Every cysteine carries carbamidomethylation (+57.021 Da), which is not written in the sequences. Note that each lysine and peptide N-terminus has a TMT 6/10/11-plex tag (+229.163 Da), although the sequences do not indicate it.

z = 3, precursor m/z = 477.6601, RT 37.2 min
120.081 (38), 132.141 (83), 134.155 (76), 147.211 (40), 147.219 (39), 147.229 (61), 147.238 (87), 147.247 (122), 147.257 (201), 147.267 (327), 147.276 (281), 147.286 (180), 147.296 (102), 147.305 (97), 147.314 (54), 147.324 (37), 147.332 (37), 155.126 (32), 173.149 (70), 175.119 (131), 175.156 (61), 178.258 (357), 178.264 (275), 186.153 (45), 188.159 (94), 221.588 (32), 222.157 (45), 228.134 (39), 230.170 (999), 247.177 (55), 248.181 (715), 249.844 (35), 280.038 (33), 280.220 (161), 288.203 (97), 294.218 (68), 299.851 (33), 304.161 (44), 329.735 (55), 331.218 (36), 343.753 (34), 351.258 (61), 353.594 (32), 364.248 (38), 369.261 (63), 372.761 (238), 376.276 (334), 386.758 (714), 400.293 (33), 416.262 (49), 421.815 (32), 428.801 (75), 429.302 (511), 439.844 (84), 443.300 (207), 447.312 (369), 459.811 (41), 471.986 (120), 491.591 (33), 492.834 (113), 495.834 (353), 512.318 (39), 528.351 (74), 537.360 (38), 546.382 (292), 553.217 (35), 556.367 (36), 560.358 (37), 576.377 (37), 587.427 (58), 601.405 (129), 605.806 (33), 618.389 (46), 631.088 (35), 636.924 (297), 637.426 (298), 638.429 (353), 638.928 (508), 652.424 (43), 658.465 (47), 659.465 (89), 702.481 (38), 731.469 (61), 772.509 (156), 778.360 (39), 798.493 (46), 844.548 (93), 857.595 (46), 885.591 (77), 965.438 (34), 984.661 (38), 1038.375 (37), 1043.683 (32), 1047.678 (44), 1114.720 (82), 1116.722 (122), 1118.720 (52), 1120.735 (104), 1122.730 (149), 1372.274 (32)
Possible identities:
* KANIVAK | 0.98
Elemental formula: C57[13C]12H122N13[15N]3O15 | Precursor mass error: -0.3 ppm | Intensity explained: 35% | Residues the ladder does not order: none
Marked peaks:
230.170: whole tag
294.218: b1^2
329.735: b2^2
376.276: y1
386.758: b3^2
429.302: y2-H2O
443.300: b4^2
447.312: y2
471.986: prec-NH3^3
492.834: b5^2
528.351: b6^2
546.382: y3
587.427: b1
658.465: b2
659.465: y4
772.509: b3
844.548: y6
857.595: a4
885.591: b4
984.661: b5

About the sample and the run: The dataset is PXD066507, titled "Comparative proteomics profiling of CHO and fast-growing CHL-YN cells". Source organism: Cricetulus griseus. Sample details: tmt channels: CHO-K1-IgG cells, CHL-YN-IgG cells, lung tissue (triplicates); fraction: 23. Protein cleavage by trypsin. The mass spectrometer used was Orbitrap Fusion Lumos, with HCD as the fragmentation method.